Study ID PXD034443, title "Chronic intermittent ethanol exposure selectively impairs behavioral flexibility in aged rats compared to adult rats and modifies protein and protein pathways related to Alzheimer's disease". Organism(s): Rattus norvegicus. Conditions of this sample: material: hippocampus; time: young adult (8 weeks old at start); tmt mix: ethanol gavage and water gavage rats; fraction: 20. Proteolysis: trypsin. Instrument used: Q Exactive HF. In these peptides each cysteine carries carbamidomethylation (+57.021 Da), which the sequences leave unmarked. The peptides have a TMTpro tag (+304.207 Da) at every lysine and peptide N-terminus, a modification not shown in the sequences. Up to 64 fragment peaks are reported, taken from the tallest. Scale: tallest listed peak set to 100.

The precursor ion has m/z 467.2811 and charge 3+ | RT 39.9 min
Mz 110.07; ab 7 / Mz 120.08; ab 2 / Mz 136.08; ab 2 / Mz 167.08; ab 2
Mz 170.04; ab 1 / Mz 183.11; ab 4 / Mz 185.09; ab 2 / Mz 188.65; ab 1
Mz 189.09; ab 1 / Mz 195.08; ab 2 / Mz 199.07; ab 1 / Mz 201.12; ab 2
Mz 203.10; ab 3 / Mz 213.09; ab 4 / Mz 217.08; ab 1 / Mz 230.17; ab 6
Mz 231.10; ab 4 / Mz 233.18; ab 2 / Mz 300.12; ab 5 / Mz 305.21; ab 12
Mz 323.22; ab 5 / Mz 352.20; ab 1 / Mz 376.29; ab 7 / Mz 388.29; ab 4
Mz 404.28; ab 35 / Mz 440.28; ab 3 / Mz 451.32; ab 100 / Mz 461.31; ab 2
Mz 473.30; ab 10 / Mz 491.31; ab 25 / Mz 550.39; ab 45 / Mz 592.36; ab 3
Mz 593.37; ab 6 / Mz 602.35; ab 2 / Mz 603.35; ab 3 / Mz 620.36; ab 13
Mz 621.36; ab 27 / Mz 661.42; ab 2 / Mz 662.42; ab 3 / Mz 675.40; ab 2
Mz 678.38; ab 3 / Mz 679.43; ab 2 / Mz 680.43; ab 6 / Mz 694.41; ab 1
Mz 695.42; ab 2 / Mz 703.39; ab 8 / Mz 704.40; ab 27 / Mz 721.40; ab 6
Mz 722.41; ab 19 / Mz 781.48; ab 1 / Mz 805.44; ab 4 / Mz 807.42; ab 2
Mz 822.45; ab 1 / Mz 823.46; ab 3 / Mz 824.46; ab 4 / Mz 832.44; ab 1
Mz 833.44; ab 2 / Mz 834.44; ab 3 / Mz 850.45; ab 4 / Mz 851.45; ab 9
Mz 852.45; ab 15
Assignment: VSETEVK
Posterior probability: 0.99
Could also be: none found
Chemical formula: C49[13C]14H108N10[15N]4O20
Calculated mass: 1398.8215 Da
Precursor error: -0.0 ppm
Bonds covered: 6 of 6
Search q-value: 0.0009
Residues whose order the peaks leave open: none
Fragment annotation: 451.32 [y1]; 550.39 [y2]; 404.28 [b1]; 491.31 [b2]; 620.36 [b3]; 305.21 [cleaved tag]; 473.30 [b2-18]; 703.39 [b4-18]; 376.29 [a1]; 721.40 [b4]; 850.45 [b5]; 213.09 [internal ET-18]; 231.10 [internal ET]; 592.36 [a3]; 203.10 [internal ET-28]; 602.35 [b3-18]; 679.43 [y3]; 661.42 [y3-18]; 199.07 [internal SE-18]; 822.45 [a5]; 189.09 [internal SE-28]; 217.08 [internal SE]; 832.44 [b5-18]